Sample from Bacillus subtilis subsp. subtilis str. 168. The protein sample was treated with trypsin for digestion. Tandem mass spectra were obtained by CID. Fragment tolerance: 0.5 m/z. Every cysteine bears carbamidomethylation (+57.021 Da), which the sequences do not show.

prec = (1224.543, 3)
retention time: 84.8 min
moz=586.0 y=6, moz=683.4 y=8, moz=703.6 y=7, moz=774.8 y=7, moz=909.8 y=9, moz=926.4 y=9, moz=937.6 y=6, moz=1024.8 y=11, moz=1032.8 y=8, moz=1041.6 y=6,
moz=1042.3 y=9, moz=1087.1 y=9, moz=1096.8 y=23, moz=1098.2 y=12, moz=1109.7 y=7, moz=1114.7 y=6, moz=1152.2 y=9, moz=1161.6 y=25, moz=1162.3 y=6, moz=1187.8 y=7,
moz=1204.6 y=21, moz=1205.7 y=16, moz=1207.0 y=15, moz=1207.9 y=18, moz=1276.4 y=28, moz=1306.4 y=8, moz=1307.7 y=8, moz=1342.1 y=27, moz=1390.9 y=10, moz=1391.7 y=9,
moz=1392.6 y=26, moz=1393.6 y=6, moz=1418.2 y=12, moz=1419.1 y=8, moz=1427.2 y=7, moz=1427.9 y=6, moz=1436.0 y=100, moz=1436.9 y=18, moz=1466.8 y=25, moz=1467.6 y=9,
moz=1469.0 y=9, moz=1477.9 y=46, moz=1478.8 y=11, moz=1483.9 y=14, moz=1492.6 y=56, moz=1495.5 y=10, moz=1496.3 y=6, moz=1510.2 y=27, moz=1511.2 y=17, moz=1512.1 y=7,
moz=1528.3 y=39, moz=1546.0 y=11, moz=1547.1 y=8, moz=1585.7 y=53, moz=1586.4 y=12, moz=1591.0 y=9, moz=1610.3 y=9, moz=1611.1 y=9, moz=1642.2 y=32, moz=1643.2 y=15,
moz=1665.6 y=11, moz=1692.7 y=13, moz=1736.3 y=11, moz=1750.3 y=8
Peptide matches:
- NSSTIDALSTMVMEGSMVKVISWYDNESGYSNR (confidence 99%)
Chemical formula: C155H243N41O56S3
Source protein: Glyceraldehyde-3-phosphate dehydrogenase 1 (gapA, P09124)
Organism: Bacillus subtilis
Measured neutral mass: 3670.607 Da
Interpreted peaks:
moz=586.0 y=6 annotation=unassigned, moz=683.4 y=8 annotation=unassigned, moz=703.6 y=7 annotation=unassigned, moz=774.8 y=7 annotation=unassigned, moz=909.8 y=9 annotation=unassigned, moz=926.4 y=9 annotation=y8, moz=937.6 y=6 annotation=unassigned, moz=1024.8 y=11 annotation=y17²⁺, moz=1032.8 y=8 annotation=unassigned, moz=1041.6 y=6 annotation=unassigned,
moz=1042.3 y=9 annotation=unassigned, moz=1087.1 y=9 annotation=unassigned, moz=1096.8 y=23 annotation=y19²⁺, moz=1098.2 y=12 annotation=b21²⁺, moz=1109.7 y=7 annotation=unassigned, moz=1114.7 y=6 annotation=unassigned, moz=1152.2 y=9 annotation=unassigned, moz=1161.6 y=25 annotation=unassigned, moz=1162.3 y=6 annotation=unassigned, moz=1187.8 y=7 annotation=unassigned,
moz=1204.6 y=21 annotation=y10, moz=1205.7 y=16 annotation=y10 13C, moz=1207.0 y=15 annotation=unassigned, moz=1207.9 y=18 annotation=unassigned, moz=1276.4 y=28 annotation=y22²⁺, moz=1306.4 y=8 annotation=unassigned, moz=1307.7 y=8 annotation=unassigned, moz=1342.1 y=27 annotation=unassigned, moz=1390.9 y=10 annotation=unassigned, moz=1391.7 y=9 annotation=unassigned,
moz=1392.6 y=26 annotation=unassigned, moz=1393.6 y=6 annotation=unassigned, moz=1418.2 y=12 annotation=unassigned, moz=1419.1 y=8 annotation=unassigned, moz=1427.2 y=7 annotation=unassigned, moz=1427.9 y=6 annotation=unassigned, moz=1436.0 y=100 annotation=y25²⁺, moz=1436.9 y=18 annotation=unassigned, moz=1466.8 y=25 annotation=unassigned, moz=1467.6 y=9 annotation=unassigned,
moz=1469.0 y=9 annotation=unassigned, moz=1477.9 y=46 annotation=y12, moz=1478.8 y=11 annotation=y12 13C, moz=1483.9 y=14 annotation=unassigned, moz=1492.6 y=56 annotation=y26²⁺, moz=1495.5 y=10 annotation=b27²⁺, moz=1496.3 y=6 annotation=unassigned, moz=1510.2 y=27 annotation=unassigned, moz=1511.2 y=17 annotation=unassigned, moz=1512.1 y=7 annotation=unassigned,
moz=1528.3 y=39 annotation=unassigned, moz=1546.0 y=11 annotation=unassigned, moz=1547.1 y=8 annotation=unassigned, moz=1585.7 y=53 annotation=y28²⁺, moz=1586.4 y=12 annotation=unassigned, moz=1591.0 y=9 annotation=unassigned, moz=1610.3 y=9 annotation=unassigned, moz=1611.1 y=9 annotation=unassigned, moz=1642.2 y=32 annotation=y29²⁺, moz=1643.2 y=15 annotation=unassigned,
moz=1665.6 y=11 annotation=unassigned, moz=1692.7 y=13 annotation=y30²⁺ or b31²⁺, moz=1736.3 y=11 annotation=unassigned, moz=1750.3 y=8 annotation=unassigned